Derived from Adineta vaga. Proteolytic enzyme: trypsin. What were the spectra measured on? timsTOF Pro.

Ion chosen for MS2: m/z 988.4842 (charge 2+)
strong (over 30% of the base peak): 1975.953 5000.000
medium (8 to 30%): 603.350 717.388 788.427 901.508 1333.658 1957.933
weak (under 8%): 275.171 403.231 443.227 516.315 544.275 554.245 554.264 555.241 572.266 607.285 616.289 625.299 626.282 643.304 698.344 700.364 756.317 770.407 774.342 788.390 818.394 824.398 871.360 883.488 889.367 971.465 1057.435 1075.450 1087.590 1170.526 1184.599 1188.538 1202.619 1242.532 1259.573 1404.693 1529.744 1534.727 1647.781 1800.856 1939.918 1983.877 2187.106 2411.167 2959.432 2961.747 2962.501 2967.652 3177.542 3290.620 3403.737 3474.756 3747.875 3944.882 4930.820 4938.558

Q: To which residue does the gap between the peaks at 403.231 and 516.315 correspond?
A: Observed 113.084, residue mass 113.084, matched to leucine or isoleucine (L/I).

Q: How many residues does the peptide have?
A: 18 residues long.

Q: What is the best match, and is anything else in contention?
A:
#1 GTGLNEAMDWLANSLQQK, 99%

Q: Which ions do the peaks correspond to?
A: y2 275.171; y3 403.231; y4 516.315; y5 603.350; y6 717.388; y7 788.427; y8 901.508; y9 1087.590; y10 1202.619; y11 1333.658; y12 1404.693; y14 1647.781; y14++ 824.398; b5 443.227; b6 572.266; b7 643.304; b8 774.342; b9 889.367; b10 1075.450; b11 1188.538; b12 1259.573; y6-NH3 700.364; y7-H2O 770.407; y10-H2O 1184.599; y16-NH3 1800.856; b6-H2O 554.264; b6-NH3 555.241; b7-H2O 625.299; b7-NH3 626.282; b9-H2O 871.360; b10-H2O 1057.435; b11-H2O 1170.526; b12-NH3 1242.532; a6 544.275; precursor 1975.953